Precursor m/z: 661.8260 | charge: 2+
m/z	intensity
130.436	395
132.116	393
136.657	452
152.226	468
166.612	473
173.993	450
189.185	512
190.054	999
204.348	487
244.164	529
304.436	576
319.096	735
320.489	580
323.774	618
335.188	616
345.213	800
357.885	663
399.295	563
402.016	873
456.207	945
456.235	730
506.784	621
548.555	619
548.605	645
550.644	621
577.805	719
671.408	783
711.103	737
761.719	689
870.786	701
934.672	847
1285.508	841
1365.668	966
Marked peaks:
mz,ion
244.164,y2 +PK
345.213,y3 +T
671.408,y7
190.054,b1 +[Acetyl]-M[Oxidation]
319.096,b2 +E
Candidate: [Acetyl]-M[Oxidation]EFWGVAVTPK (prob. 0.99)
Calculated mass: 1321.6377 Da
Precursor error: -0.2 ppm
Intensity explained: 18%
Bonds covered: 5 of 10
Observed mass: 1321.637 Da

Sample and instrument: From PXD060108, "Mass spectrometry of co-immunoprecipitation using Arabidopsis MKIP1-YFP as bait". Organism: Arabidopsis thaliana. Proteolysis was carried out with trypsin. Instrument for these spectra: Q Exactive. The peak lists were processed by MaxQuant, which moves fragments of known charge to their 1+ m/z.